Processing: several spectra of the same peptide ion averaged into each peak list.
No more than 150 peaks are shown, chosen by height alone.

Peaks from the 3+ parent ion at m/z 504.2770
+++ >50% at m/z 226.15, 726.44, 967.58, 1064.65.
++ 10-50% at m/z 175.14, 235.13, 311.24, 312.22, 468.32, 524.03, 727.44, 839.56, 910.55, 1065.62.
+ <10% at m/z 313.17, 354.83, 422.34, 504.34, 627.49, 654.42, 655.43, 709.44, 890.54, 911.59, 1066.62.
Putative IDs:
- LSFVPGAIEWVHR, 0.99
Chemical formula: C72H107N19O17
Calculated monoisotopic mass: 1509.8092 Da
Intensity explained: 74%
Order taken from the database: L1-V4, E9-V11
Annotated peaks: 175.14: y1 | 312.22: y2 | 524.03: y9-H2O²⁺ | 654.42: b7-H2O | 655.43: b7-H2O iso1 | 709.44: y5-NH3 | 726.44: y5 | 727.44: y5 iso1 | 839.56: y6 | 910.55: y7 | 911.59: y7 iso1 | 967.58: y8 | 1064.65: y9 | 1065.62: y9 iso1

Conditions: Sample species: Zea mays. The technique used to fragment the peptides was HCD. Low-resolution MS/MS; allow 0.5 m/z on fragment masses.